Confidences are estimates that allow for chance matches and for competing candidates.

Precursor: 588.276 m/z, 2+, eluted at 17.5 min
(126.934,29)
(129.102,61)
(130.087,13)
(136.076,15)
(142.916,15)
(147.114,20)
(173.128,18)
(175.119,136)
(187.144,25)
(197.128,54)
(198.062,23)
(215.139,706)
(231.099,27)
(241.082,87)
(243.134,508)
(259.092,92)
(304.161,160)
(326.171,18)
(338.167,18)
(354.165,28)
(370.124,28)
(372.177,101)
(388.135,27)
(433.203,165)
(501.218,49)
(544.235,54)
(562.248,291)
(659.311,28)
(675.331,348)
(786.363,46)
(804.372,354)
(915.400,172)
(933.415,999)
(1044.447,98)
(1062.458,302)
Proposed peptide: LEEELEEER, probability 0.99
Modified residues: none | Theoretical neutral mass: 1174.5354 Da | Bond coverage: 8 of 8 | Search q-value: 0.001 | Observed mass: 1174.537 Da | Specificity: one end was not made by the enzyme | Order not fixed by the main ion series: none
Identified fragments: 175.119 [y1 +R], 304.161 [y2 +E], 433.203 [y3 +E], 562.248 [y4 +E], 675.331 [y5 +L], 338.167 [y5(2+)], 804.372 [y6 +E], 933.415 [y7 +E], 1062.458 [y8 +E], 243.134 [b2 +LE], 372.177 [b3 +E], 501.218 [b4 +E], 544.235 [y4-18], 786.363 [y6-18], 915.400 [y7-18], 1044.447 [y8-18], 354.165 [b3-18], 215.139 [a2], 231.099 [internal EE-28], 241.082 [internal EE-18], 259.092 [internal EE], 370.124 [internal EEE-18], 388.135 [internal EEE]

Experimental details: The sample was digested using trypsin. Ion dissociation was performed by HCD.